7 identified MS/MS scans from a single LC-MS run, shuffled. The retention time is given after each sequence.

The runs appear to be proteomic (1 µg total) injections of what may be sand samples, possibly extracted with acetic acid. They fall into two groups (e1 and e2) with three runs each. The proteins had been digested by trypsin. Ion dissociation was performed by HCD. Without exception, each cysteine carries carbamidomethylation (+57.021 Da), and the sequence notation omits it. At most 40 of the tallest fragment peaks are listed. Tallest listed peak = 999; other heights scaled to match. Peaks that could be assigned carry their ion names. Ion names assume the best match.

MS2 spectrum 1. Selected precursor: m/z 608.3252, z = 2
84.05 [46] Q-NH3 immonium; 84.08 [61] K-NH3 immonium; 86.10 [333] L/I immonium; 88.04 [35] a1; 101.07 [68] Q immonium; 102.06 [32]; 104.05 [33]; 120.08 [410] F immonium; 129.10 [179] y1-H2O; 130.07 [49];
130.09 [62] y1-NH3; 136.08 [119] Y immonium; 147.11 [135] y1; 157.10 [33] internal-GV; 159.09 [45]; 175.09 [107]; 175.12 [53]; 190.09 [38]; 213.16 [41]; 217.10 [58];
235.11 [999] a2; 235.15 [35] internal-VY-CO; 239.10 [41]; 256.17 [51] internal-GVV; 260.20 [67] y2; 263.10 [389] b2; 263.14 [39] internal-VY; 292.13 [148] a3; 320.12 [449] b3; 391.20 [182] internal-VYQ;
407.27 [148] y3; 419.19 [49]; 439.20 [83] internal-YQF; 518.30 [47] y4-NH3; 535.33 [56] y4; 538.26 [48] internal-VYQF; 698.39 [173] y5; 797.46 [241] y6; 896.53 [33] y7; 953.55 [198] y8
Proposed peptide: DFGVVYQFLK
Probability correct: 99%
Other contenders: none close
Elution time: 73.1 minutes

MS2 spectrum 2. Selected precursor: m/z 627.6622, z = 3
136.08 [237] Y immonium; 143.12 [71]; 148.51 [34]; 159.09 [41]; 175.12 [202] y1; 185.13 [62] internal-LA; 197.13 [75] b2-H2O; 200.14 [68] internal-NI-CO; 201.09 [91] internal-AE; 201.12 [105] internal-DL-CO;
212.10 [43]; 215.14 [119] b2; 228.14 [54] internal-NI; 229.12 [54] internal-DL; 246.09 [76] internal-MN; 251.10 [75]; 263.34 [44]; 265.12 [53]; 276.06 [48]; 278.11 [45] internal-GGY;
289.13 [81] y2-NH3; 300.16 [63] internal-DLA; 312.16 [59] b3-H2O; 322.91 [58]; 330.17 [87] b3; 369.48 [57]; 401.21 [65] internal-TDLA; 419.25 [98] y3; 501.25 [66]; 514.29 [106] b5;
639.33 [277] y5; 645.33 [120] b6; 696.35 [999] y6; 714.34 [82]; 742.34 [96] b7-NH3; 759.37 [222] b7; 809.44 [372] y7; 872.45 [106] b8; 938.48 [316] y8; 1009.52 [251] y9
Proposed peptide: LTDLAMNIAELGGYIMR
Probability correct: 99%
Other contenders: none close
Elution time: 87.9 minutes

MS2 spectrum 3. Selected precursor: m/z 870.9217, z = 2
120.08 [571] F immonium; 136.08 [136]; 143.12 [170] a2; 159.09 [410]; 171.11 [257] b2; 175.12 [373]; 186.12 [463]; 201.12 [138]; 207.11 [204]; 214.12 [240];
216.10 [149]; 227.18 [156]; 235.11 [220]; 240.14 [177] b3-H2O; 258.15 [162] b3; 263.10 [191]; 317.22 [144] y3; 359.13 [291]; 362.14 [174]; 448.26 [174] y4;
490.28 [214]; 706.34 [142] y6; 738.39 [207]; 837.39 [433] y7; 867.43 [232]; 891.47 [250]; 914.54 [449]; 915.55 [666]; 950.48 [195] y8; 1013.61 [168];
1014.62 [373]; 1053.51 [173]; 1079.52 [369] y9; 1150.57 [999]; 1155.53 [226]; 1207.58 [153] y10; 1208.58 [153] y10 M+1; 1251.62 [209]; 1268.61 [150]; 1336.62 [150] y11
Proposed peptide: VASFEQEIMEEMGIK
Probability correct: 90%
Other contenders: none close
Likely also present: FDLNTPWETFPAFR (2+), giving y1 175.12, b2 263.10, y4 490.28, y7 867.43, y9 1150.57, y10 1251.62
Elution time: 80.6 minutes

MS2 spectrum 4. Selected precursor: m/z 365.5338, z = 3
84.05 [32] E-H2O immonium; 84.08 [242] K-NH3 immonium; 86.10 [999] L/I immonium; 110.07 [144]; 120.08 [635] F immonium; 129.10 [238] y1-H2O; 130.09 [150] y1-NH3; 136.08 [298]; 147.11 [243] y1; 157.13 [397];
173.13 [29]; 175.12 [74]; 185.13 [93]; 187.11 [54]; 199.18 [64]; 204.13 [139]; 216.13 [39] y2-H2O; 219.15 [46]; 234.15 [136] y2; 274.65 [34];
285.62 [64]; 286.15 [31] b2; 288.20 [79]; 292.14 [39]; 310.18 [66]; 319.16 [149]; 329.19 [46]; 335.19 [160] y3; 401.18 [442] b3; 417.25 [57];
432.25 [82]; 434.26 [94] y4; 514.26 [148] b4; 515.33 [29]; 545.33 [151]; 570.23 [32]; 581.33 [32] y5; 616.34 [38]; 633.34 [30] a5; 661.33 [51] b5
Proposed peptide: REDIFVTSK
Probability correct: 99%
Other contenders: none close
Elution time: 20.8 minutes

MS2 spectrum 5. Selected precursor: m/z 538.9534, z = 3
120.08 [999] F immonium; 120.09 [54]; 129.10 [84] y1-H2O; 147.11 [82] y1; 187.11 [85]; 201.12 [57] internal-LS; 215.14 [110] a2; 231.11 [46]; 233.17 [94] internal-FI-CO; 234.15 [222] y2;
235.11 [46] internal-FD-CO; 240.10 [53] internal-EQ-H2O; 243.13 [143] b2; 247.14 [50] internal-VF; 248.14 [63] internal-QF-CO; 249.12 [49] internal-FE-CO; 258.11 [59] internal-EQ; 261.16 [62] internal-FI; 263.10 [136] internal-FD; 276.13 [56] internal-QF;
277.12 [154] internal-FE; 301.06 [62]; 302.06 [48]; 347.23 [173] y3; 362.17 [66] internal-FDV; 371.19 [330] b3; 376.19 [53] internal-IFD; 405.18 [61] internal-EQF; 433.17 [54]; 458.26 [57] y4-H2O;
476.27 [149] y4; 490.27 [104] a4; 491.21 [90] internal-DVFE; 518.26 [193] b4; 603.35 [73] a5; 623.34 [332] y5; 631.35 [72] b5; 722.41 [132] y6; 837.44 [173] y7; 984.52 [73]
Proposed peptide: LEQFIFDVFELSK
Probability correct: 99%
Other contenders: none close
Elution time: 86.2 minutes

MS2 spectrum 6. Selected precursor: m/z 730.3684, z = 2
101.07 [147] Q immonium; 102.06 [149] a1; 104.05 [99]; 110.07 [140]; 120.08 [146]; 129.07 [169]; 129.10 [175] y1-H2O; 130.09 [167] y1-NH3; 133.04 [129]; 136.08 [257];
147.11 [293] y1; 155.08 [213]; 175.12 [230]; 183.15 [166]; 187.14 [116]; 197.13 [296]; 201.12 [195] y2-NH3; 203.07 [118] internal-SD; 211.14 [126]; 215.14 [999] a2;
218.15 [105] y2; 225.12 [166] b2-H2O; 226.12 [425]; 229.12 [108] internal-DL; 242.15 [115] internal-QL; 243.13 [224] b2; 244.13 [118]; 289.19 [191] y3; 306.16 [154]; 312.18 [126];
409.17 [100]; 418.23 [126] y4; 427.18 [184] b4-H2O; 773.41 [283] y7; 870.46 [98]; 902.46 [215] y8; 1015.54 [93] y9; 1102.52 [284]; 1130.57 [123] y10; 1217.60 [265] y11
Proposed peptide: EISDLENQLEAAK
Probability correct: 99%
Other contenders: none close
Elution time: 46.7 minutes

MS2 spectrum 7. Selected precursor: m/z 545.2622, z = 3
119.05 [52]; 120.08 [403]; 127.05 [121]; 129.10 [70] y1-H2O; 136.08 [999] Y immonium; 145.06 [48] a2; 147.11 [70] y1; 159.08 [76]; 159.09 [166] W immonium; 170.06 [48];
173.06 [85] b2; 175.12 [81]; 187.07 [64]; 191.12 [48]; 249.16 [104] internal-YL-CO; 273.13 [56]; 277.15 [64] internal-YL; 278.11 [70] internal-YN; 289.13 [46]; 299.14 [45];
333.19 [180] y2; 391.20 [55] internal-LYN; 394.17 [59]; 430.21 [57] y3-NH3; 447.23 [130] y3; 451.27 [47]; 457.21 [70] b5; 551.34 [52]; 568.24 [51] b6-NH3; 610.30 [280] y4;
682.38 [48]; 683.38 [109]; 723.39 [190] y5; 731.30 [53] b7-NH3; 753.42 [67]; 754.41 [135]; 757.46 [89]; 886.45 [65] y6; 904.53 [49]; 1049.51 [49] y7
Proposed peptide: GDGNLQYYLYNWK
Probability correct: 99%
Other contenders: none close
Elution time: 61.7 minutes